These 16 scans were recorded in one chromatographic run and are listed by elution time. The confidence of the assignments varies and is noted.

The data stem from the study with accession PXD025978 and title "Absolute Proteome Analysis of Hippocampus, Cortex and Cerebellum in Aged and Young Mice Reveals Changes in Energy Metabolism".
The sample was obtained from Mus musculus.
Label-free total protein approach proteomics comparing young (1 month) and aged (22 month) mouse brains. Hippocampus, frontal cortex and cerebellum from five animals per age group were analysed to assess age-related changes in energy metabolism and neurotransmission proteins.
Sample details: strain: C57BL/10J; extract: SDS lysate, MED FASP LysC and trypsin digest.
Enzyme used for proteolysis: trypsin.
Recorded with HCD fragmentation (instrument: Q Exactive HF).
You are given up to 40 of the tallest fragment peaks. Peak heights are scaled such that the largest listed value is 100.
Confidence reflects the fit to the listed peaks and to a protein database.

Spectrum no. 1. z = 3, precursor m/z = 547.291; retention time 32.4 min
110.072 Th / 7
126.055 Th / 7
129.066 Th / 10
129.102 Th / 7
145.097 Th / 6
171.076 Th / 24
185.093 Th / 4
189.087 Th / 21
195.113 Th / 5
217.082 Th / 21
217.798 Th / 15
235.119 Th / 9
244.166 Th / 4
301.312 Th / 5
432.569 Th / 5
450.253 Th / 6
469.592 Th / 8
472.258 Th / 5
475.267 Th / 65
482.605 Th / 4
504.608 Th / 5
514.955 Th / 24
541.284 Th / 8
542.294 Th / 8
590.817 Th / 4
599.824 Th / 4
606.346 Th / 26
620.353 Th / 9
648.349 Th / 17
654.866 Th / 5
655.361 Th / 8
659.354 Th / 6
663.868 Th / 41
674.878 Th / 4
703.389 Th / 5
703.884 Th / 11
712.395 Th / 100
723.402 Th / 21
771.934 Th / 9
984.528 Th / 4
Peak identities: y1-H2O at 129.102 | internal PS at 185.093 | a2 at 189.087 | b2 at 217.082 | y2 at 244.166 | y12+++ at 475.267 | parent-H2O+++ at 541.284 | y10++ at 620.353 | y11-H2O++ at 654.866 | y11-NH3++ at 655.361 | y11++ at 663.868 | y12-H2O++ at 703.389 | y12-NH3++ at 703.884 | y12++ at 712.395 | y8 at 984.528
Match: TDPSVRPMQERVPK
Est. probability: 90%
Modifications: none
Theoretical neutral mass: 1638.8512 Da
Intensity explained: 56%
Protein match: OCIA domain-containing protein 1 (Ociad1, Q9CRD0)
Protein's organism: Mus musculus

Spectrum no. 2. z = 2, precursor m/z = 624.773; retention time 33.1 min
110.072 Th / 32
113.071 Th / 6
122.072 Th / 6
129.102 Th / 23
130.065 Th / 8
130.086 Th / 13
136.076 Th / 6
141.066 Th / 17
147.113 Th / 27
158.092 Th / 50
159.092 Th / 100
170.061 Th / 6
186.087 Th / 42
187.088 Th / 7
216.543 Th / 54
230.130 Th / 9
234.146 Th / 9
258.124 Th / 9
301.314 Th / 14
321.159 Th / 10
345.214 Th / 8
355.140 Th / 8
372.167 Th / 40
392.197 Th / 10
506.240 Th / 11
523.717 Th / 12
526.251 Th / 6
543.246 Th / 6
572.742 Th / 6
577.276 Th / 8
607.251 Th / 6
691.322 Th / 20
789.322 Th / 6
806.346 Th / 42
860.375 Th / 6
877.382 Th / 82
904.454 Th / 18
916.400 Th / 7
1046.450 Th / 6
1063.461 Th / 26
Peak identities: y1-H2O at 129.102 | y1-NH3 at 130.086 | y1 at 147.113 | a2 at 158.092 | imm. W at 159.092 | b2 at 186.087 | internal AW-CO at 230.130 | internal AW at 258.124 | y3 at 321.159 | b3-NH3 at 355.140 | b3 at 372.167 | y4 at 392.197 | y5 at 506.240 | y10-NH3++ at 523.717 | y6 at 577.276 | y7 at 691.322 | y8-NH3 at 789.322 | y8 at 806.346 | y9 at 877.382 | y10 at 1063.461
Match: NAWADNANACAK
Est. probability: 99%
Modifications: none
Theoretical neutral mass: 1247.5353 Da
Intensity explained: 70%
Protein match: Phosphatidylinositol-3-phosphatase SAC1 (Sacm1l, Q9EP69)
Protein's organism: Mus musculus

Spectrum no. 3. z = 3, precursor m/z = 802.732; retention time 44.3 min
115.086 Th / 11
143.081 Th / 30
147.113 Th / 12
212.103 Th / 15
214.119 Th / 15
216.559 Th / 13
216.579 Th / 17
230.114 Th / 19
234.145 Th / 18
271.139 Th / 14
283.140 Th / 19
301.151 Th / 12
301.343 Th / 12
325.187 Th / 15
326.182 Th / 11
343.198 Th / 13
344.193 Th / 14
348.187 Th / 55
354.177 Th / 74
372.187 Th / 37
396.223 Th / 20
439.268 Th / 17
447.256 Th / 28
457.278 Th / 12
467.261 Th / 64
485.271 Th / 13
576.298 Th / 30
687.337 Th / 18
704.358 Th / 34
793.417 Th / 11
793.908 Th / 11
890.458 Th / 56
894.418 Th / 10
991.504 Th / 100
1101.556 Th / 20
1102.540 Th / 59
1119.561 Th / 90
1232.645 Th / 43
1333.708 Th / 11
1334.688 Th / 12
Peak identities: y1 at 147.113 | b8 at 894.418
Match: GCTPHRELPTGGQEGEQLQLQK
Est. probability: 60%

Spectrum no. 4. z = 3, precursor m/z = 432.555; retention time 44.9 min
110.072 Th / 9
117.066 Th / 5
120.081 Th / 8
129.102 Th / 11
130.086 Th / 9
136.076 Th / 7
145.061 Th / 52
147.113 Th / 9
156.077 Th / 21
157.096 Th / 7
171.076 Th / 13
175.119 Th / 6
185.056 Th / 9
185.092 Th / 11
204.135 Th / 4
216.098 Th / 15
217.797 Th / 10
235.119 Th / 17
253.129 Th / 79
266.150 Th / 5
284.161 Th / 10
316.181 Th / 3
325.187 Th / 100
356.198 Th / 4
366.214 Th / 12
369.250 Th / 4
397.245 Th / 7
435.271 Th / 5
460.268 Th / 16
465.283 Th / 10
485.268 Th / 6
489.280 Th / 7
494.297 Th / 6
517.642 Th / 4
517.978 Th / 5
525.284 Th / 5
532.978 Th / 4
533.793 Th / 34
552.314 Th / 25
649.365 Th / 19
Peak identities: imm. F at 120.081 | imm. Y at 136.076 | y1 at 175.119 | y8+++ at 356.198 | y3 at 435.271 | y7++ at 485.268 | y8-NH3++ at 525.284 | y8++ at 533.793
Match: DNPQRSYFLR
Est. probability: 90%
Modifications: none
Theoretical neutral mass: 1294.6418 Da
Intensity explained: 13%
Protein match: Actin nucleation-promoting factor WASL (Wasl, Q91YD9)
Protein's organism: Mus musculus
Apparently also in the isolation window: SGAPSVLPH/2 at m/z 432.73, with b2 at 145.061 | y1 at 156.077 | b3 at 216.098 | y2 at 253.129 | y3 at 366.214 | y4 at 465.283 | y5 at 552.314 | y6 at 649.365

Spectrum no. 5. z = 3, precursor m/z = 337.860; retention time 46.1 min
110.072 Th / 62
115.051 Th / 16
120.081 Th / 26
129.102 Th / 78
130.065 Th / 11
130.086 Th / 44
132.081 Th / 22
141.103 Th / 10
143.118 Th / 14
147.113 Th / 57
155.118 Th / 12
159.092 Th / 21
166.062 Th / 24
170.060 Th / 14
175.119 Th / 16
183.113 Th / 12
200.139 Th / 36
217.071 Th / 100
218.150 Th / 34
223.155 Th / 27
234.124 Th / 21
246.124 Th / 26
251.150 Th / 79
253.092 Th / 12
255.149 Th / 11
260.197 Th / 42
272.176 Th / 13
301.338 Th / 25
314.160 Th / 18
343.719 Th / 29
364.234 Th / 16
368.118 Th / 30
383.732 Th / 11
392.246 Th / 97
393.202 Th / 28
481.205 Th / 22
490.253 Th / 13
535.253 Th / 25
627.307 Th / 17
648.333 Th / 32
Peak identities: imm. H at 110.072 | y1-H2O at 129.102 | y1-NH3 at 130.086 | y1 at 147.113 | y2-H2O at 200.139 | y2 at 218.150 | b3 at 364.234 | y7++ at 393.202 | y5 at 535.253 | y6 at 648.333
Match: ILHLGMEAK
Est. probability: 99%
Modifications: none
Theoretical neutral mass: 1010.5583 Da
Intensity explained: 34%
Protein match: Intermembrane lipid transfer protein VPS13C (Vps13c, Q8BX70)
Protein's organism: Mus musculus

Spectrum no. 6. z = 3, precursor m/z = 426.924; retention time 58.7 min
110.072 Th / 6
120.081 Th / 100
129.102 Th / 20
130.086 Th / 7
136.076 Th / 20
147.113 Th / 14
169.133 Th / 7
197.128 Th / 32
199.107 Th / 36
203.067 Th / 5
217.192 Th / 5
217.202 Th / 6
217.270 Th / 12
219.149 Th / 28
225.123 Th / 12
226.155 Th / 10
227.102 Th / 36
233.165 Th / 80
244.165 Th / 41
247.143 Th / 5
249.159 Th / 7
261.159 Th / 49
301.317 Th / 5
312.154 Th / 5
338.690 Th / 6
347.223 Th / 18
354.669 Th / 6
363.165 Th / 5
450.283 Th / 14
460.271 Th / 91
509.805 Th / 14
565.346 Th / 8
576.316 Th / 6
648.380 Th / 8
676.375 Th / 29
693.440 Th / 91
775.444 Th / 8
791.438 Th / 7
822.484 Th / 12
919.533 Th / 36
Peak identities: imm. F at 120.081 | y1-H2O at 129.102 | y1-NH3 at 130.086 | y1 at 147.113 | internal VP-CO at 169.133 | internal VP at 197.128 | internal PE-CO at 199.107 | internal FV-CO at 219.149 | y2-H2O at 226.155 | internal PE at 227.102 | a2 at 233.165 | y2 at 244.165 | internal FV at 247.143 | b2 at 261.159 | y6++ at 347.223 | internal PRPV at 450.283 | y8++ at 460.271 | y9++ at 509.805 | internal PEPRPV at 676.375 | y6 at 693.440 | y7 at 822.484 | y8 at 919.533
Match: LFVPEPRPVPK
Est. probability: 99%
Modifications: none
Theoretical neutral mass: 1277.7496 Da
Intensity explained: 85%
Protein match: Ral GTPase-activating protein subunit beta (Ralgapb, Q8BQZ4)
Protein's organism: Mus musculus

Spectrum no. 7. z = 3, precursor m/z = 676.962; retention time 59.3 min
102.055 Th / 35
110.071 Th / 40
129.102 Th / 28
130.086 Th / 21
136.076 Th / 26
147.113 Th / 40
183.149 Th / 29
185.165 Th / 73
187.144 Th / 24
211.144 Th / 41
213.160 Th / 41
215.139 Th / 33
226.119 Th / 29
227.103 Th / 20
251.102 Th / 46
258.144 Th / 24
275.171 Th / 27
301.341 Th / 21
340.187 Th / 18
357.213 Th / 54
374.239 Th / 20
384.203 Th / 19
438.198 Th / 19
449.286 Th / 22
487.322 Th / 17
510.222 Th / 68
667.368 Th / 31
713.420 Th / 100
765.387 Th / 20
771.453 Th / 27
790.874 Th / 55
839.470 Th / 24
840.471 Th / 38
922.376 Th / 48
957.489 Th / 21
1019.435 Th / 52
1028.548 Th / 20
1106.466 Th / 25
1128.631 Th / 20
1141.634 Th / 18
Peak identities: imm. E at 102.055 | y1-H2O at 129.102 | y1-NH3 at 130.086 | imm. Y at 136.076 | y1 at 147.113 | a2 at 251.102 | y9++ at 510.222 | y8 at 922.376 | y9 at 1019.435 | y10 at 1106.466
Match: DYNASASTISPPSSMEEDK
Est. probability: 60%
Apparently also in the isolation window: VLVHPPQDGEDEPELVQK/3 at m/z 677.01, with b2 at 213.160 | y2 at 275.171 | y3 at 374.239 | b4 at 449.286 | y4 at 487.322 | y6 at 713.420 | b7 at 771.453 | y8 at 957.489

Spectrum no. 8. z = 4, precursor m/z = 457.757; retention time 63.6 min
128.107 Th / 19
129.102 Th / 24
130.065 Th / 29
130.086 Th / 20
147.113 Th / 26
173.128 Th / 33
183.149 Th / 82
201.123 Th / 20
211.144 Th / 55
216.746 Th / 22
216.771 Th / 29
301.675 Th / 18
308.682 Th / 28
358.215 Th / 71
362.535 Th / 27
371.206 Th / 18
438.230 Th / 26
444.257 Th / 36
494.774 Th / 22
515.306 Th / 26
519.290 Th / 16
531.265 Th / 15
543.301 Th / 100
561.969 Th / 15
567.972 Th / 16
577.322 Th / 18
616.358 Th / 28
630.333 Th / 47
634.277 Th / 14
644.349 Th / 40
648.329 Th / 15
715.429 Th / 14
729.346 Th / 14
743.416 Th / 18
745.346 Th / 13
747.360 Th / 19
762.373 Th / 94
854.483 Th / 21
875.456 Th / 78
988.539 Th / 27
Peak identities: y1-H2O at 129.102 | y1-NH3 at 130.086 | y1 at 147.113 | a2 at 173.128 | internal IP-CO at 183.149 | b2 at 201.123 | internal IP at 211.144 | y9+++ at 362.535 | y7++ at 438.230 | b4 at 444.257 | y8++ at 494.774 | y4 at 519.290 | internal TSRW at 531.265 | y9++ at 543.301 | b5 at 630.333 | y5 at 648.329 | a6 at 715.429 | b6 at 743.416 | y6-NH3 at 745.346 | y6 at 762.373 | y7 at 875.456 | y8 at 988.539
Match: VTSRWIPLINERTDK
Est. probability: 99%
Modifications: none
Theoretical neutral mass: 1827.0003 Da
Intensity explained: 65%
Protein match: Mitochondrial Rho GTPase 1 (Rhot1, Q8BG51)
Protein's organism: Mus musculus

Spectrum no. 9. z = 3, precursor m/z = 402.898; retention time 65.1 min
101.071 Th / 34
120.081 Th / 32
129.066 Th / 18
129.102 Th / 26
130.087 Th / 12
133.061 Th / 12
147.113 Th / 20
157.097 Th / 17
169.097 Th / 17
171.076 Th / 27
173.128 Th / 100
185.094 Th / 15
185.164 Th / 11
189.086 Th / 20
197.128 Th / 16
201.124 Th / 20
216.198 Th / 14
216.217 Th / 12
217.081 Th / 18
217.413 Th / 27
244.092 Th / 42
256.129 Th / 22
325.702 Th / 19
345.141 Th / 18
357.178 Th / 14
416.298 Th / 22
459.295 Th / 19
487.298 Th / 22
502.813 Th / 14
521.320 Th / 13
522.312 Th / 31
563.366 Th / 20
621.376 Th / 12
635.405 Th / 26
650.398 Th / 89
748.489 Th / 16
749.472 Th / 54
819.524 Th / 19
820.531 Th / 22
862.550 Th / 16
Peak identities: imm. Q at 101.071 | imm. F at 120.081 | y1-H2O at 129.102 | y1-NH3 at 130.087 | y1 at 147.113 | a2 at 189.086 | b2 at 217.081 | y5++ at 325.702 | b3 at 345.141 | internal DQL at 357.178 | y3 at 416.298 | y8-NH3++ at 487.298 | y4 at 563.366 | y5 at 650.398 | y6 at 749.472 | y7 at 862.550
Match: TDQLVSFLRK
Est. probability: 99%
Modifications: none
Theoretical neutral mass: 1205.6768 Da
Intensity explained: 44%
Protein match: Serine/threonine-protein phosphatase 6 regulatory subunit 1 (Ppp6r1, Q7TSI3)
Protein's organism: Mus musculus

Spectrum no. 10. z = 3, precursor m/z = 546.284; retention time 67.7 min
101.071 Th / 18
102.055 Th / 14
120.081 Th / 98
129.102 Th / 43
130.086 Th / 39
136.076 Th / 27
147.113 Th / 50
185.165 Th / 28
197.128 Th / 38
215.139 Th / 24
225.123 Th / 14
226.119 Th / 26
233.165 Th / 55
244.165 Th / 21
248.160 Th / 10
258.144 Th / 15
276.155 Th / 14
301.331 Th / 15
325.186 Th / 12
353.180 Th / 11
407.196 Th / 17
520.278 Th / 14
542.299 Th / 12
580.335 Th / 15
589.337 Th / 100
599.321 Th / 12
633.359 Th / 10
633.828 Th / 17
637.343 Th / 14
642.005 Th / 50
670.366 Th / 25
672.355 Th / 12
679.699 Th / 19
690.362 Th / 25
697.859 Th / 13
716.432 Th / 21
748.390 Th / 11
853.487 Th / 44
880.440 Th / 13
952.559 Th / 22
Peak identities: imm. Q at 101.071 | a1 at 102.055 | y1-H2O at 129.102 | y1-NH3 at 130.086 | imm. Y at 136.076 | y1 at 147.113 | a2 at 215.139 | b2-H2O at 225.123 | y2-H2O at 258.144 | y2 at 276.155 | b3-H2O at 353.180 | y3 at 407.196 | y4 at 520.278 | y5 at 633.359 | y10++ at 633.828 | b5-H2O at 637.343 | y11++ at 697.859 | y6 at 748.390
Match: ELQQRYADLLMEK
Est. probability: 99%
Modifications: none
Theoretical neutral mass: 1635.8290 Da
Intensity explained: 35%

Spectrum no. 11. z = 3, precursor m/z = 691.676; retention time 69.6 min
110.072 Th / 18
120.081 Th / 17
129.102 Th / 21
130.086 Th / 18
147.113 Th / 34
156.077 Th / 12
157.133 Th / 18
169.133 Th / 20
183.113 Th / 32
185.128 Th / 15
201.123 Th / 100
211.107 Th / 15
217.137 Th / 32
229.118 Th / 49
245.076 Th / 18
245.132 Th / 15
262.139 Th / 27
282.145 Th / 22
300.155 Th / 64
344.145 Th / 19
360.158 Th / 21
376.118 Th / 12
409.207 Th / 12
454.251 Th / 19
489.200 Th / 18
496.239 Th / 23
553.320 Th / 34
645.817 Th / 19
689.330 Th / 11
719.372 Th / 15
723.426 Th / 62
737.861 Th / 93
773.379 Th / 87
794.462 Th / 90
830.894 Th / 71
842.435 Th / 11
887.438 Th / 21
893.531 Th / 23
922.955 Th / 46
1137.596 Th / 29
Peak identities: imm. F at 120.081 | y1-H2O at 129.102 | y1-NH3 at 130.086 | y1 at 147.113 | internal AL-CO at 157.133 | internal AL at 185.128 | a2 at 201.123 | b2-H2O at 211.107 | b2 at 229.118 | y2 at 262.139 | b3-H2O at 282.145 | b3 at 300.155 | y3 at 409.207 | y4 at 496.239 | y11++ at 645.817 | y12++ at 689.330 | y13++ at 737.861 | y14++ at 773.379 | y15++ at 830.894 | y16++ at 887.438 | y17++ at 922.955
Match: EVALDAPSPDRTPEVSFDK
Est. probability: 99%
Modifications: none
Theoretical neutral mass: 2072.0062 Da
Intensity explained: 61%
Protein match: Complex I intermediate-associated protein 30, mitochondrial (Ndufaf1, Q9CWX2)
Protein's organism: Mus musculus

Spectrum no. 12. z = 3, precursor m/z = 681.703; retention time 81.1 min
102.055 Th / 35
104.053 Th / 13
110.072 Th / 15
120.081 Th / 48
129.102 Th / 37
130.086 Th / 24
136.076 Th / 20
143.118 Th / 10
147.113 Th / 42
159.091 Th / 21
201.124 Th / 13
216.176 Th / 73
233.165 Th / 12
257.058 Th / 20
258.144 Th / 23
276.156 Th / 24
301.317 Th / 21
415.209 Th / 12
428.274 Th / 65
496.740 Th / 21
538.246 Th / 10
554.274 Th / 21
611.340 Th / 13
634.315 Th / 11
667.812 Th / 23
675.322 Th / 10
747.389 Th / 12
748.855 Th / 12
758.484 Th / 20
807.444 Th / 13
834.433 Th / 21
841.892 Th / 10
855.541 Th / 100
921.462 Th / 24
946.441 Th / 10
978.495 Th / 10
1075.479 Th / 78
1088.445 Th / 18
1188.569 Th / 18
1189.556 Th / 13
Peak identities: a1 at 102.055 | imm. F at 120.081 | y1-H2O at 129.102 | y1-NH3 at 130.086 | y1 at 147.113 | y2-NH3 at 201.124 | y8++ at 428.274 | b9++ at 538.246 | y7 at 758.484 | y8 at 855.541 | b9 at 1075.479 | b10 at 1188.569
Match: EQRLNFGDDIPSALRIAK
Est. probability: 60%

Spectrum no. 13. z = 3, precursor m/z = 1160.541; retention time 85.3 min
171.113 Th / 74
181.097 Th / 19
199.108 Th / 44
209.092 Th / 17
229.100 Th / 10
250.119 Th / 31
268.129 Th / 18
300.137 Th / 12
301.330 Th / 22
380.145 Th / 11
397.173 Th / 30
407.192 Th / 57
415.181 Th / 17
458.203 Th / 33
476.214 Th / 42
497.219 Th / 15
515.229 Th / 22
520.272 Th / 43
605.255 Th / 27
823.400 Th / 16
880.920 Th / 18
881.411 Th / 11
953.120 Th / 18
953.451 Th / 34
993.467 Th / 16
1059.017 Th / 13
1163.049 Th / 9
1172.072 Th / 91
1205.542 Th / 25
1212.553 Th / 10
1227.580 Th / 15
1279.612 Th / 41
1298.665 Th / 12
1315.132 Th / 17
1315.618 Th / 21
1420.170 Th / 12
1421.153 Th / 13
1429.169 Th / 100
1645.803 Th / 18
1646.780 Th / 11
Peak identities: internal PT-CO at 171.113 | a2 at 181.097 | internal PT at 199.108 | b2 at 209.092 | internal PM at 229.100 | internal PMA at 300.137 | b4 at 407.192 | internal PTSE at 415.181 | b5-H2O at 476.214 | internal PMASQ at 515.229 | y5 at 520.272 | b6-H2O at 605.255 | y15++ at 823.400 | y16++ at 880.920 | y9 at 993.467 | y20++ at 1059.017 | y22-H2O++ at 1163.049 | y22++ at 1172.072 | y11 at 1205.542 | y23-NH3++ at 1227.580 | y24++ at 1279.612 | y25++ at 1315.132 | y27-H2O++ at 1420.170 | y27++ at 1429.169 | y15 at 1645.803
Match: (-17.03)-QPPTSEPMASQPEGSLVDGQRVPDTAWDGTQSK
Est. probability: 90%
Modifications: cyclisation to pyroglutamate on the N-terminus
Theoretical neutral mass: 3478.5947 Da
Intensity explained: 73%
Protein match: Spectrin beta chain (Sptbn2, Q68FG2)
Protein's organism: Mus musculus

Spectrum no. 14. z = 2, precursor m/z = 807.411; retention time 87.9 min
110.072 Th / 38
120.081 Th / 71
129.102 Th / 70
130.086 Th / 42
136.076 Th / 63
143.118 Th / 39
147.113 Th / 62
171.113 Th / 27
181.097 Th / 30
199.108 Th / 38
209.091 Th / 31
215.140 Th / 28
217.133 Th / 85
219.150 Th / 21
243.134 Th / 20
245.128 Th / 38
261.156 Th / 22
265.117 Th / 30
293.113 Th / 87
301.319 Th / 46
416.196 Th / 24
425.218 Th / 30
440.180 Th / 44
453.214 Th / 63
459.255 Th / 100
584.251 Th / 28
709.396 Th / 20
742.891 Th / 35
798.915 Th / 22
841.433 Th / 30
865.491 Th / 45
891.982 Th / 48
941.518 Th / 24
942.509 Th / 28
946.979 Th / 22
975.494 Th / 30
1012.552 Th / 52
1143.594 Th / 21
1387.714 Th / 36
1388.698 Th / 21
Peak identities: imm. H at 110.072 | imm. F at 120.081 | y1-H2O at 129.102 | y1-NH3 at 130.086 | y1 at 147.113 | a2 at 199.108 | b2-H2O at 209.091 | internal PF-CO at 217.133 | internal PF at 245.128 | b4-H2O at 453.214 | y4 at 459.255 | b5-H2O at 584.251 | y6 at 709.396 | y13++ at 742.891 | y8 at 865.491 | y9 at 1012.552 | y10 at 1143.594 | y12 at 1387.714
Match: EPPFMFGVLHPNTK
Est. probability: 99%
Modifications: none
Theoretical neutral mass: 1612.8072 Da
Intensity explained: 54%
Protein match: Adipocyte plasma membrane-associated protein (Apmap, Q9D7N9)
Protein's organism: Mus musculus

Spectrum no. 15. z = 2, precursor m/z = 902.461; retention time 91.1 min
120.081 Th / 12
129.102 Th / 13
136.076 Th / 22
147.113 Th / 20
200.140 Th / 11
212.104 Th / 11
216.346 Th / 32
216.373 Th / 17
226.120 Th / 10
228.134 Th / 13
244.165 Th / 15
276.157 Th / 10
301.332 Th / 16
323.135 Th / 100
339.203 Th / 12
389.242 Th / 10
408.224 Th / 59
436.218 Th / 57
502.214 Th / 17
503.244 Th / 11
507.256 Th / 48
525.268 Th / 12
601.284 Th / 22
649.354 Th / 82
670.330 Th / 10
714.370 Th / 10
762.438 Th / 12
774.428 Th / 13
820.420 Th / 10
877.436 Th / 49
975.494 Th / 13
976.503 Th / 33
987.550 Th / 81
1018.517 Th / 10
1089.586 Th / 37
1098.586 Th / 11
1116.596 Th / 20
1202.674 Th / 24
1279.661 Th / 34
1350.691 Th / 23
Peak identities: y1-H2O at 129.102 | imm. Y at 136.076 | y1 at 147.113 | internal NL-CO at 200.140 | internal PN at 212.104 | internal PQ at 226.120 | internal NL at 228.134 | y2 at 276.157 | b3-H2O at 323.135 | internal PQL at 339.203 | y3 at 389.242 | b4-H2O at 436.218 | b5-H2O at 507.256 | b5 at 525.268 | y5 at 649.354 | b6-H2O at 670.330 | y6 at 762.438 | y8 at 987.550 | y9-H2O at 1098.586 | y9 at 1116.596 | y10 at 1279.661 | y11 at 1350.691
Match: EPNLAYEPQLPYIEK
Est. probability: 99%
Modifications: none
Theoretical neutral mass: 1802.9091 Da
Intensity explained: 61%
Protein match: Tight junction protein 1 (Tjp1, P39447)
Protein's organism: Mus musculus
Apparently also in the isolation window: SDIGEVILVGGMTRMPK/2 at m/z 901.98, with y2 at 244.165 | b5 at 502.214 | b6 at 601.284 | b7 at 714.370 | y7 at 820.420 | y8 at 877.436 | y9 at 976.503 | y10 at 1089.586 | y11 at 1202.674

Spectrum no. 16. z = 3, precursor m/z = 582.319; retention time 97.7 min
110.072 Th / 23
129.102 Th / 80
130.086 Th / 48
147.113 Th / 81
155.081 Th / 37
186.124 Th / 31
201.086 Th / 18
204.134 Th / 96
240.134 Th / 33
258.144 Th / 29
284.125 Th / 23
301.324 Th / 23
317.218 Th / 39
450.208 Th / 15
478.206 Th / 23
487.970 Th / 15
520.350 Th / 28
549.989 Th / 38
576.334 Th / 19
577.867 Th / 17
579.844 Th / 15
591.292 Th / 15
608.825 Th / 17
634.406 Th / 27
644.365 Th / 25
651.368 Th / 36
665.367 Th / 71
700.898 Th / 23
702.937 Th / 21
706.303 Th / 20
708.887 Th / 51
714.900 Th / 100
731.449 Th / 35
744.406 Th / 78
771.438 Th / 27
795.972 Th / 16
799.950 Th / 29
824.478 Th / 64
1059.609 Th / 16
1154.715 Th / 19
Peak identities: y1-H2O at 129.102 | y1-NH3 at 130.086 | y1 at 147.113 | b3-H2O at 240.134 | b3 at 258.144 | y10++ at 579.844 | y11++ at 644.365 | y12++ at 708.887 | y13++ at 744.406 | y9 at 1059.609
Match: GSIAEEVSSIRNILEK
Est. probability: 90%
Modifications: none
Theoretical neutral mass: 1743.9367 Da
Intensity explained: 32%
Protein match: NFX1-type zinc finger-containing protein 1 (Znfx1, Q8R151)
Protein's organism: Mus musculus